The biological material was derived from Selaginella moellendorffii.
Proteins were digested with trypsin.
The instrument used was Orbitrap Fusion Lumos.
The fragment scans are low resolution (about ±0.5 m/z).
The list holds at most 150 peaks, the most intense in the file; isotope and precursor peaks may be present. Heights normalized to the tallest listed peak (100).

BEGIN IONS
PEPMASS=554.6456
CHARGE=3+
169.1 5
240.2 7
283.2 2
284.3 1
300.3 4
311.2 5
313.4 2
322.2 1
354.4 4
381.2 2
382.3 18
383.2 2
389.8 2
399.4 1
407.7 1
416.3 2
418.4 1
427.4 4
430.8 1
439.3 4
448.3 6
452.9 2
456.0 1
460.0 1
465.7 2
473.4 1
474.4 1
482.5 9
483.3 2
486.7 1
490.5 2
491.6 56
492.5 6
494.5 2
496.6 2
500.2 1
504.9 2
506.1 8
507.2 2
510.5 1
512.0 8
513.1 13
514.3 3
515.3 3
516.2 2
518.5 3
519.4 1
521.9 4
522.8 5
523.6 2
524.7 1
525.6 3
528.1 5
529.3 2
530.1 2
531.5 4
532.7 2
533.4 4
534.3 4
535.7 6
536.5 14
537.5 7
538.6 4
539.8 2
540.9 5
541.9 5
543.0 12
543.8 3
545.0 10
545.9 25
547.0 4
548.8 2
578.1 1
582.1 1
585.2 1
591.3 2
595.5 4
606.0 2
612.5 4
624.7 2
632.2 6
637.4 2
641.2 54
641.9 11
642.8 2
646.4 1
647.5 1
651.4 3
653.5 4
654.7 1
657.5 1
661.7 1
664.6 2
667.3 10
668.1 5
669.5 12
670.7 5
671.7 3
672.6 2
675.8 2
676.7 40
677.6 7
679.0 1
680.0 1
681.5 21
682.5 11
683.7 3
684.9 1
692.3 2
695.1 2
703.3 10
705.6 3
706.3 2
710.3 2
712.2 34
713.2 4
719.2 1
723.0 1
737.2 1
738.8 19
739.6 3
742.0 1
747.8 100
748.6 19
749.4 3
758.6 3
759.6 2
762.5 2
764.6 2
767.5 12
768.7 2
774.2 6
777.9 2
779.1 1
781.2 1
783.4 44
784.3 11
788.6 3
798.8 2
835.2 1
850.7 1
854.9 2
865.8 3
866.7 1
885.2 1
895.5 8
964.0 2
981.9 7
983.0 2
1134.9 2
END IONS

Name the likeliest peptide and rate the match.
PAAAAPSDPSKPSKPLK
Confidence: 0.99

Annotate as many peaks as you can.
- y6, 669.5
- y9^2, 491.6
- y12^2, 641.2
- y13^2, 676.7
- y14^2, 712.2
- y15^2, 747.8
- y16^2, 783.4
- b2, 169.1
- b3, 240.2
- b4, 311.2
- b5, 382.3
- b8, 681.5
- b12^2, 545.9
- b16^2, 758.6
- y9-18^2, 482.5
- y14-18^2, 703.3
- y15-18^2 or y15-17^2, 738.8
- b5 13C, 383.2
- y6 13C, 670.7
- b8 13C, 682.5

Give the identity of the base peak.
m/z 747.8: y15^2, the last 15 residues (AAAPSDPSKPSKPLK), charge 2+.

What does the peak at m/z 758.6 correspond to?
The ion observed at m/z 758.6 is b16^2. It represents the first 16 residues (PAAAAPSDPSKPSKPL), charge 2+.

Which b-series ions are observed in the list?
b2, b3, b4, b5, b8, b12 and b16.

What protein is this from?
Divinyl ether synthase CYP74M3 (CYP74M3, D8QZ31), residues 4 to 20; it is shared, with other genes numbering 1.